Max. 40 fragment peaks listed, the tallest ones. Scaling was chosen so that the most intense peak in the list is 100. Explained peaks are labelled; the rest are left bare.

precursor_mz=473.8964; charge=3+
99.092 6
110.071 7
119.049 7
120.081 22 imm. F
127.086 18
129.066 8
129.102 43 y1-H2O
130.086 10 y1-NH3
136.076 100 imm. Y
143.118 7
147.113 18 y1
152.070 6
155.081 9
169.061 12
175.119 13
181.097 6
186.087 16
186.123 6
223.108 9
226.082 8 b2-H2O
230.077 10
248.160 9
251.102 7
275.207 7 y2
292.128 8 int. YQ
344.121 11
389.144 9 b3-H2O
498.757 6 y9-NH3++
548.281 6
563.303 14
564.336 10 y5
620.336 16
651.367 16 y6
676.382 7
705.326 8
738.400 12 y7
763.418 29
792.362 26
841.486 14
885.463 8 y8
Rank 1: ENYQFSSSTTKK (prob. 99%)
Calculated monoisotopic mass: 1418.6678 Da | Error: -0.3 ppm | Matched intensity: 49% | Cleavages seen: 6 of 11 | Protein match: High-affinity methionine permease (MUP1, P50276) | Position in protein: 17-28 | Protein's organism: Saccharomyces cerevisiae

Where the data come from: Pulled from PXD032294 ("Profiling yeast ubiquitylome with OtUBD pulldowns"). Organism: Saccharomyces cerevisiae. The sample: material: whole cell lysate, affinity pulldown eluate; medium: YPD; time: mid-exponential phase. Cleaved with trypsin. Acquisition was done on Q Exactive.